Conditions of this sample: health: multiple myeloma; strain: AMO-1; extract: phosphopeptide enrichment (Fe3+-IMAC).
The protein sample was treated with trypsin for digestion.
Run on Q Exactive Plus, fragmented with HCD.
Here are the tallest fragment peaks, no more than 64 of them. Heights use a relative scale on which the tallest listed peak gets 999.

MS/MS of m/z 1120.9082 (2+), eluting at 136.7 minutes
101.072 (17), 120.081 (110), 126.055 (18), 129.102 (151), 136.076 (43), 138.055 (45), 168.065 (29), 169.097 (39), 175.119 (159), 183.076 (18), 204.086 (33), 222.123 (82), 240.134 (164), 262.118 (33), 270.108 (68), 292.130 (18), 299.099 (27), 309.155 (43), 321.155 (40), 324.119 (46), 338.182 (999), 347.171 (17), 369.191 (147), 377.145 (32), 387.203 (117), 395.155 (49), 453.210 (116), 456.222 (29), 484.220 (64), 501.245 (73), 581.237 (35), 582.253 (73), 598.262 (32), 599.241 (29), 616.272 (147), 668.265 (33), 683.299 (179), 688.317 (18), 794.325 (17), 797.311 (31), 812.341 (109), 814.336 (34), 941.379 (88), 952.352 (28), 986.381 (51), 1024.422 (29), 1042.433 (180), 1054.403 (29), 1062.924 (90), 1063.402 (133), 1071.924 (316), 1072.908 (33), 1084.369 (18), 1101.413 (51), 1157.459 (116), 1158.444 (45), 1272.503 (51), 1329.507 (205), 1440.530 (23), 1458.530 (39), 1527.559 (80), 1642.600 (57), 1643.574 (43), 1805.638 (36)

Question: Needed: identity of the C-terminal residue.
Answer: The residue is arginine (R).

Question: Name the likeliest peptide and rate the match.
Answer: [-17.0265]-QKFNDS[+79.9663]EGDDTEETEDYR
ID confidence: 99%

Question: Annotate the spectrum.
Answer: 101.072 [Imm-Q], 120.081 [Imm-F], 136.076 [Imm-Y], 175.119 [y1], 222.123 [b2-H2O], 240.134 [b2], 262.118 [int(FN)], 321.155 [y2-NH3], 338.182 [y2], 369.191 [b3-H2O], 377.145 [int(FND)], 387.203 [b3], 453.210 [y3], 484.220 [b4-NH3], 501.245 [b4], 582.253 [y4], 598.262 [b5-H2O], 599.241 [b5-NH3], 616.272 [b5], 683.299 [y5], 794.325 [y6-H2O], 812.341 [y6], 814.336 [b7-H3PO4], 941.379 [y7], 952.352 [y16-H3PO4++], 986.381 [b9-H3PO4], 1024.422 [y8-H2O], 1042.433 [y8], 1071.924 [precursor-H3PO4++], 1084.369 [b9], 1101.413 [b10-H3PO4], 1157.459 [y9], 1329.507 [y11], 1440.530 [y12-H2O], 1527.559 [y13-H3PO4], 1642.600 [y14-H3PO4]

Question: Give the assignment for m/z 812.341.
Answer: At m/z 812.341 the ion is y6, which denotes the last 6 residues (ETEDYR), charge 1+.

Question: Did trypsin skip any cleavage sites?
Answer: The enzyme failed to cut after K2, giving a count of 1.